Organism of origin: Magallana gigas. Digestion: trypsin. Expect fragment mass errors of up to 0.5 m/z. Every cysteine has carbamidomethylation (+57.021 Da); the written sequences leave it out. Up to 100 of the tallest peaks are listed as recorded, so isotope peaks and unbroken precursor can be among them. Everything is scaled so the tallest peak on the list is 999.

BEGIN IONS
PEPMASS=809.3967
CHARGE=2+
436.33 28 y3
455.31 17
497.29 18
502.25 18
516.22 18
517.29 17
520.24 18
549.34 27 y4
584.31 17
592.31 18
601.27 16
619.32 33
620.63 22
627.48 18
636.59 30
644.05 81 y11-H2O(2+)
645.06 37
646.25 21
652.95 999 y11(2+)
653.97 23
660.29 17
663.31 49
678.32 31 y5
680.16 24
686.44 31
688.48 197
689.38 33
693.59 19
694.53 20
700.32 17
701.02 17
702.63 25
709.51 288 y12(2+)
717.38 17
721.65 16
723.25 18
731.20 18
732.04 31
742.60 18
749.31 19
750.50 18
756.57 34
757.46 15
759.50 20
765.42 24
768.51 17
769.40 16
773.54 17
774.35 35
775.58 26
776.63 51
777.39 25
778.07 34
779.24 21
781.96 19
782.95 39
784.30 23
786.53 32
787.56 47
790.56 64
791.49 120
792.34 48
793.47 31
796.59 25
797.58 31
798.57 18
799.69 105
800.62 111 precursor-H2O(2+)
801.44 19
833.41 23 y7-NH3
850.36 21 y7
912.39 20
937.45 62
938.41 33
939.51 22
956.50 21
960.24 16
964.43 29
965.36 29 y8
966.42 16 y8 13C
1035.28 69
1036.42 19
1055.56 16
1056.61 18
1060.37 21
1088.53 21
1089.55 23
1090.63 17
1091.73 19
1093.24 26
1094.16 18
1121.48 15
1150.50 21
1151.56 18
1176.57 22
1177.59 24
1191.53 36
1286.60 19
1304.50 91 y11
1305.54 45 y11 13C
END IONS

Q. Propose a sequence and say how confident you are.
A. SLLPNQDTAELM[+15.9949]NR, 0.99